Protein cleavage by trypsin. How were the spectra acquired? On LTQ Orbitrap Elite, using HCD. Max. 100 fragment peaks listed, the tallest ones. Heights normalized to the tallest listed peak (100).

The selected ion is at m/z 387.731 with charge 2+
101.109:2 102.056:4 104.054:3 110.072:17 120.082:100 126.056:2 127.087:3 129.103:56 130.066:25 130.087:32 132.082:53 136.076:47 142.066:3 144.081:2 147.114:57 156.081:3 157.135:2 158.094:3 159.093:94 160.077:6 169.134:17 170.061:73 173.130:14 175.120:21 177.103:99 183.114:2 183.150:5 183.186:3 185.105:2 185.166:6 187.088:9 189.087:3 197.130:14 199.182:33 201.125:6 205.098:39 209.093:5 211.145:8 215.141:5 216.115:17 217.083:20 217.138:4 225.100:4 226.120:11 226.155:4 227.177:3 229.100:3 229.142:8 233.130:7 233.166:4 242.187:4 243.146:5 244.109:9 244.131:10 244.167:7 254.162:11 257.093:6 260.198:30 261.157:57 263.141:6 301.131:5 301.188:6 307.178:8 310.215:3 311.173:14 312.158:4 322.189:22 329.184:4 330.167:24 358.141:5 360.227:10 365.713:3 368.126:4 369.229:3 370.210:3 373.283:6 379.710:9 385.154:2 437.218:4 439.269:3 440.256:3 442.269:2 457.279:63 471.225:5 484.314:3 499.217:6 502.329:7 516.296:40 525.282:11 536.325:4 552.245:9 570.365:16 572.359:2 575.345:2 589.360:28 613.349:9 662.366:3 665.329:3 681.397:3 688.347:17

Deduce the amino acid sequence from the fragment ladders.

The precursor ion (m/z 387.731, charge 2+) has a neutral mass of 773.447 Da.

y ions, from the C-terminus, starting at water plus a proton (19.018):
y1 147.114: +128.096 = K
y2 261.157: +114.043 = N
y3 360.227: +99.070 = V
y4 457.279: +97.052 = P
y5 570.365: +113.086 = L/I
From the final y ion to the whole peptide (MH+): 204.09 = possibly F + G (order not shown)

These singly charged ions give only part of the sequence: [204.09]LPVNK. Each L may be isoleucine.

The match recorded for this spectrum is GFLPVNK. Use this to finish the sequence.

204.09 Da is GF, whose residues add up to 204.090.
Whole peptide: calculated 773.444 Da, measured 773.447.

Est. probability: 0.99
Peak annotations:
y1: 147.11
y2: 261.16
y3: 360.23
y4: 457.28
y4++: 229.14
y5: 570.37
b2: 205.10
y1-H2O: 129.10
y1-NH3: 130.09
y2-H2O: 243.15
y2-NH3: 244.13
y4-H2O: 439.27
y4-NH3: 440.26
b2-H2O: 187.09
a2: 177.10
int(LPV): 310.22
int(PVN): 311.17
imm K: 101.11
imm F: 120.08